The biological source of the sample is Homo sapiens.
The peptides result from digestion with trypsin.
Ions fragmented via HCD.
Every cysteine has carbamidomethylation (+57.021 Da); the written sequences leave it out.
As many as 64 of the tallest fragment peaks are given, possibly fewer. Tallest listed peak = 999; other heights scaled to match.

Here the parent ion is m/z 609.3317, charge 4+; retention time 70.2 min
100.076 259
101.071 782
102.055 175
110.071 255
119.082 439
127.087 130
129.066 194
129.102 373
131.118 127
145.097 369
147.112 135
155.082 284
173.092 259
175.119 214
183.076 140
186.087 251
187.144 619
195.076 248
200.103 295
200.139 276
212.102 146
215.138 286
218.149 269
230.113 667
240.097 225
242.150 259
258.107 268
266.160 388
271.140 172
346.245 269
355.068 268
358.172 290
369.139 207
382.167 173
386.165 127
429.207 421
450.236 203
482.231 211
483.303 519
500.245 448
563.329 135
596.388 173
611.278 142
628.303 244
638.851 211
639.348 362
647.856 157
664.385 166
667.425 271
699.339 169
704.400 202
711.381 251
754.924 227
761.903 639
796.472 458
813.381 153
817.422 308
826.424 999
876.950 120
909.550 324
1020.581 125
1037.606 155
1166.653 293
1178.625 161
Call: TQQAAQANITLQEQIEAIHKAK, 99%
Calculated monoisotopic mass: 2433.2976 Da | Precursor error: +0.0 ppm | Explained intensity: 65% | Bond coverage: 20 of 21 | Protein's organism: Homo sapiens | Precursor neutral mass: 2433.298 Da | Order not fixed by the main ion series: T1-Q2
Fragment matches:
mz,ion
101.071,Imm-Q
102.055,Imm-E
110.071,Imm-H
129.102,y1-H2O+
147.112,y1+
186.087,int AN
187.144,int IT-CO
200.103,int QA
200.139,y2-H2O+
212.102,b2-H2O+
215.138,int IT
218.149,y2+
230.113,b2+
240.097,int QE-H2O
242.150,int LQ
258.107,int QE
266.160,y7+++
271.140,int QAA
346.245,y3+
358.172,b3+
386.165,int QEQ
429.207,b4+
482.231,b5-H2O+
483.303,y4+
500.245,b5+
596.388,y5+
611.278,b6-NH3+
628.303,b6+
638.851,y11-H2O++
639.348,y11-NH3++
647.856,y11++
667.425,y6+
699.339,b7+
704.400,y12++
754.924,y13++
796.472,y7+
813.381,b8+
909.550,y8+
1020.581,y9-NH3+
1037.606,y9+
1166.653,y10+